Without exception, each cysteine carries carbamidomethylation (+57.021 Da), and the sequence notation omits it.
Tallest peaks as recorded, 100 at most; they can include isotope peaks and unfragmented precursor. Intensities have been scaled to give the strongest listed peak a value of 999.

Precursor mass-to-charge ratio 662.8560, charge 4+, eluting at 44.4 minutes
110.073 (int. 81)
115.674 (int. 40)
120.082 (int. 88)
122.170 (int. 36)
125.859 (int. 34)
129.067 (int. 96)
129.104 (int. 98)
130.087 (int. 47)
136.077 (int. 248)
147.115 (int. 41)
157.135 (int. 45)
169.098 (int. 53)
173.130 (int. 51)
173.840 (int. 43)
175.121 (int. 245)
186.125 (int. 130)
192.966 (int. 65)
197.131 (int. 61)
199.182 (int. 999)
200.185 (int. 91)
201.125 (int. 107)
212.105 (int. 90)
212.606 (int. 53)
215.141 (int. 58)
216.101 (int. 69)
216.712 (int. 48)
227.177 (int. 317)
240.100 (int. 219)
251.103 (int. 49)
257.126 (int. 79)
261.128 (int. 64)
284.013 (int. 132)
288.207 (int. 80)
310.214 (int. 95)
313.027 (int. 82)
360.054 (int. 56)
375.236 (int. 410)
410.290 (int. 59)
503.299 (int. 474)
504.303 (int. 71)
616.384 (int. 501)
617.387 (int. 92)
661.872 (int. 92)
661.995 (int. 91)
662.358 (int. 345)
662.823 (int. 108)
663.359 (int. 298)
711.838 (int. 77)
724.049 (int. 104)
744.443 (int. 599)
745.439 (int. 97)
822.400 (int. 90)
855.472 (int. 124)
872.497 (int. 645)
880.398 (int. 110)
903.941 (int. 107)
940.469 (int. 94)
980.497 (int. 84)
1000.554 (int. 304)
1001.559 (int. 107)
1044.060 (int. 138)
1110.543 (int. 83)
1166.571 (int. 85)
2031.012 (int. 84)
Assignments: 175.121 [y1 +R], 288.207 [y2 +L], 375.236 [y3 +S], 503.299 [y4 +Q], 616.384 [y5 +L], 744.443 [y6 +Q], 872.497 [y7 +Q], 1000.554 [y8 +Q], 1044.060 [y18^2], 227.177 [b2 +LI], 855.472 [y7-17], 199.182 [a2], 173.130 [int(IS-28)], 201.125 [int(IS)], 216.101 [int(QS)], 257.126 [int(QQ)], 110.073 [imm H], 200.185 [a2 iso1], 504.303 [y4 iso1], 617.387 [y5 iso1], 1001.559 [y8 iso1]
Candidate: LISTM[Oxidation]PGIHLSPEQQQQQLQSLR
Reliability: 90%
Alternatives: none
Mods: oxidation on M5
Elemental formula: C113H190N34O37S
Bond coverage: 10 of 22
From protein: Mediator of RNA polymerase II transcription subunit 9 (MED9, Q9NWA0)
Residues: 100-122
Organism: Homo sapiens
Precursor neutral mass: 2647.395 Da
Order not shown by the fragments: S3-M5, P6-Q15

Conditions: Sample from Homo sapiens. Digestion enzyme: trypsin. The fragments were produced by HCD.